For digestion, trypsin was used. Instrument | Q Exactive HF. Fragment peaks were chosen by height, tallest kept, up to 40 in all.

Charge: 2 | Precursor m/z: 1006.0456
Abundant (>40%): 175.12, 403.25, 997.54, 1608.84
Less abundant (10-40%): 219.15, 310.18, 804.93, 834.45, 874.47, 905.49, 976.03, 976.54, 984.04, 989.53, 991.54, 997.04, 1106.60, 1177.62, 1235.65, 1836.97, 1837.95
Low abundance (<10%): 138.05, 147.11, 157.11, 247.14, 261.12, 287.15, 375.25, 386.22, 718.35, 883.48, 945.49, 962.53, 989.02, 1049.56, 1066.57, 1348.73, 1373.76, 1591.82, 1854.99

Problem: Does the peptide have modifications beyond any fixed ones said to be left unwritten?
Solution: None to report.

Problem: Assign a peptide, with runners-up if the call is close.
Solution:
* VFRPYLEGSKPVSTFQR | 0.99

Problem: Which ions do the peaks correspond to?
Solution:
157.11  y1-H2O
175.12  y1
219.15  a2
247.14  b2
261.12  internal-PY
375.25  a3
386.22  b3-NH3
403.25  b3
804.93  y14²⁺
834.45  y7
874.47  y15-NH3²⁺
905.49  b7
945.49  b8-NH3
962.53  y8
997.04  prec-H2O²⁺
997.54  prec-NH3²⁺
1049.56  b9
1106.60  y10
1235.65  y11
1348.73  y12
1373.76  b12
1591.82  y14-NH3
1608.84  y14
1836.97  b16

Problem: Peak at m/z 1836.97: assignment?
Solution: The signal at m/z 1836.97 corresponds to b16, namely the first 16 residues (VFRPYLEGSKPVSTFQ), charge 1+.

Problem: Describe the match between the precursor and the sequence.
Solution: Compared with the calculated m/z (1006.0416), the error amounts to +4.0 ppm.

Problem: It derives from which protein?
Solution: Vitellogenin A (VgA, A0A1L5LBJ0, Locusta migratoria), residues 144 to 160.